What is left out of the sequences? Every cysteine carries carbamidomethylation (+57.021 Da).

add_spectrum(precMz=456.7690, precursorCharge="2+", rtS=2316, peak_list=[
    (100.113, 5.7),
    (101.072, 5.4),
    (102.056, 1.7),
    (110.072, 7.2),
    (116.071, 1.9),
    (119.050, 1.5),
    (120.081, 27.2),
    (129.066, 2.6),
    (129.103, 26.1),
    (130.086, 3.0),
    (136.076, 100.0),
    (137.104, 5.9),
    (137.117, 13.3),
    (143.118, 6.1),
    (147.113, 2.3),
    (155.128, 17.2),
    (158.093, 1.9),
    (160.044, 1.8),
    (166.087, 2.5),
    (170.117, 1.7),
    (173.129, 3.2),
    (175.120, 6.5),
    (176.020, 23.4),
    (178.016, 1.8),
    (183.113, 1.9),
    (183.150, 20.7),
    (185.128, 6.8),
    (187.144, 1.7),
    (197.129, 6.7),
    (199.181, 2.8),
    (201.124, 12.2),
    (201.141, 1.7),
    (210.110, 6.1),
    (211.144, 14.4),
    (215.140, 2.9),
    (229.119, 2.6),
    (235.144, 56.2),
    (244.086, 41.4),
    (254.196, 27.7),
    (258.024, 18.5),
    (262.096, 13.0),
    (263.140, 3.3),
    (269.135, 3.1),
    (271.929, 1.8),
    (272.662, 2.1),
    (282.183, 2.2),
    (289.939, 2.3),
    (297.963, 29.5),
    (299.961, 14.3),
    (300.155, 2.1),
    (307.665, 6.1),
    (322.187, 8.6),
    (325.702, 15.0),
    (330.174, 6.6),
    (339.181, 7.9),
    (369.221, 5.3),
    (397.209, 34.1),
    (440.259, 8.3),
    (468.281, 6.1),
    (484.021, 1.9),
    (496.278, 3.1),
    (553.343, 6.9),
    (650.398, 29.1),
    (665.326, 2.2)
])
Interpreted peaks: 155.128 = y1, 254.196 = y2, 369.221 = y3, 440.259 = y4, 553.343 = y5, 650.398 = y6, 325.702 = y6(2+), 263.140 = b2, 137.117 = y1-H2O, 235.144 = a2, 282.183 = internal-PLA, 300.155 = internal-LAD, 397.209 = internal-PLAD, 496.278 = internal-PLADV, 136.076 = Imm-Y
Putative peptide: YVPLADVK(+8) - firm, 99%
Modifications: a heavy SILAC label on K8
Precursor mass error: +2.9 ppm
From protein: Lamina-associated polypeptide 2, isoforms beta/gamma (TMPO, P42167)
Observed mass: 911.523 Da
Stretches of unproven order: Y1-V2

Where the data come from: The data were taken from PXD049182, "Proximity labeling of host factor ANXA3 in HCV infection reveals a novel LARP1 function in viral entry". Sample conditions: organism: Homo sapiens; hepatitis C virus; strain: Huh7.5; material: cell lysate streptavidin pull-down; extract: biotinylated proteins, streptavidin enrichment, in-gel trypsin digest. The proteins were cleaved with trypsin. Mass spectrometer: Q Exactive. Fragmentation method: HCD.